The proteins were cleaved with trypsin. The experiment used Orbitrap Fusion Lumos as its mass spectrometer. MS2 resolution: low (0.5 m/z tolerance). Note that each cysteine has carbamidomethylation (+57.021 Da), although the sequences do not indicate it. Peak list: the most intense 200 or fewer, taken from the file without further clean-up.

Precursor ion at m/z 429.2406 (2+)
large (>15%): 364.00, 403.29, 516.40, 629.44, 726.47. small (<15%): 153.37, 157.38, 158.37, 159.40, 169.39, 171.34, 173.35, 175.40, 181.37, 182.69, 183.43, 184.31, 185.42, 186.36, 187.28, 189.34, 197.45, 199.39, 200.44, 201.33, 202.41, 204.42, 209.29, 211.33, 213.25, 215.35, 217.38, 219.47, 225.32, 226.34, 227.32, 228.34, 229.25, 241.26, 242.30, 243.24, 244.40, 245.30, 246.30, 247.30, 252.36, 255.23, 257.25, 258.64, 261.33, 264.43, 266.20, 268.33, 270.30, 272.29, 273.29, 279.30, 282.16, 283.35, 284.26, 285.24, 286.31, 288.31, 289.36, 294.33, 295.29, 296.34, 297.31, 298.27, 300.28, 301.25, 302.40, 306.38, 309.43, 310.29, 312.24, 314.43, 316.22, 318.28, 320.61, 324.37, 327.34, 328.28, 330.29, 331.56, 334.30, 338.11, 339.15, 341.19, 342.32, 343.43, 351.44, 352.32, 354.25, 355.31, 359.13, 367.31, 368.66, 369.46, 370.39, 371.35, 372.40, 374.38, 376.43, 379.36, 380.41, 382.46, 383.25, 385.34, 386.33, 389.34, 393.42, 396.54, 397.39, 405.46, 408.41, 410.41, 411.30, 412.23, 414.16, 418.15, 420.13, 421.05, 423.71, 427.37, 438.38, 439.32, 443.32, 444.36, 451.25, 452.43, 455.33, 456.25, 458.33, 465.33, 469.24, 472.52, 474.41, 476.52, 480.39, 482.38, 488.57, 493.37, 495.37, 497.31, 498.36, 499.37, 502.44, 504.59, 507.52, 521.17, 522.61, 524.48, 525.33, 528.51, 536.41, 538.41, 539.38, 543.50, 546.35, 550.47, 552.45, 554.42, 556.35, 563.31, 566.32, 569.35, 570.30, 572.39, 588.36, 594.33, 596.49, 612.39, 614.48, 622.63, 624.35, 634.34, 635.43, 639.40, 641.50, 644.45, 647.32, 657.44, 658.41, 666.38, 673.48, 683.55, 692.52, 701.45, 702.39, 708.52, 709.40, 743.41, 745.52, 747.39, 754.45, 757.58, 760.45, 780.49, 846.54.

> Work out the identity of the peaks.
- 175.40: y1
- 403.29: y3
- 516.40: y4
- 629.44: y5
- 726.47: y6
- 364.00: y6++
- 229.25: b2
- 342.32: b3
- 455.33: b4
- 386.33: y3-NH3
- 499.37: y4-NH3
- 612.39: y5-NH3
- 709.40: y6-NH3
- 211.33: b2-H2O
- 324.37: b3-H2O
- 201.33: a2
- 456.25: b4 iso1

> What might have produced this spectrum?
MPLLPMR (prob. 0.99)

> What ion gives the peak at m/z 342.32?
The m/z 342.32 peak is b3, meaning the first 3 residues (MPL), charge 1+.